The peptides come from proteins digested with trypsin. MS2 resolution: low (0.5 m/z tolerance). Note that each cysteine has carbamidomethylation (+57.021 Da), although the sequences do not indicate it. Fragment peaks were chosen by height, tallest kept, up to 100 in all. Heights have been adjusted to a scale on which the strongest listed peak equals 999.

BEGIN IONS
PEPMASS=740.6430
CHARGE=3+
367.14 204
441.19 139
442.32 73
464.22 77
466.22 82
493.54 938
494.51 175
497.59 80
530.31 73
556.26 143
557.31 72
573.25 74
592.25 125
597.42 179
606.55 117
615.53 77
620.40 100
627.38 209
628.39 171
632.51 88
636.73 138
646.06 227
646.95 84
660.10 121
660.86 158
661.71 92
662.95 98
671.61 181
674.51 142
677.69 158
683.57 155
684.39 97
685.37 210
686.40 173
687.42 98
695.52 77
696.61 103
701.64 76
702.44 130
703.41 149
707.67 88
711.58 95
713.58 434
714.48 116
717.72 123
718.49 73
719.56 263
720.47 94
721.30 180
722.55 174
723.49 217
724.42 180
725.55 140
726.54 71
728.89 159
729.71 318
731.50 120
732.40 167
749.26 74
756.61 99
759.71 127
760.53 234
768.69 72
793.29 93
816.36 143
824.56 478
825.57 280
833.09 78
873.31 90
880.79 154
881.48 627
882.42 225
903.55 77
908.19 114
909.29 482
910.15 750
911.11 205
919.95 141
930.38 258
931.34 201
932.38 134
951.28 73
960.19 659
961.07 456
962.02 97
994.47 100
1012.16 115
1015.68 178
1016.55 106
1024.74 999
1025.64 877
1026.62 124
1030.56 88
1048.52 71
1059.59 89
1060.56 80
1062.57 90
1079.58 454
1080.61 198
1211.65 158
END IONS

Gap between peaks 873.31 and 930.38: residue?
Observed difference: 57.07. Matching residue: glycine (G). Residue mass: 57.02.

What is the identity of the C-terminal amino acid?
Lysine, K.

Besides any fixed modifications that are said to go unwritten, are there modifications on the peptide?
Yes, this peptide carries oxidation on M18 and oxidation on M19.

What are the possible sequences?
TAETGLEAEKMEGGMEDM[+15.9949]M[+15.9949]K (highly likely, 95%)

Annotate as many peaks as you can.
441.19: y3
556.26: y4
685.37: y5
816.36: y6
873.31: y7
930.38: y8
530.31: y9²⁺
660.10: y11²⁺
824.56: y14²⁺
880.79: y15²⁺
909.29: y16²⁺
960.19: y17²⁺
1024.74: y18²⁺
573.25: b6
702.44: b7
1030.56: b10
646.06: b12²⁺
674.51: b13²⁺
768.69: b15²⁺
833.09: b16²⁺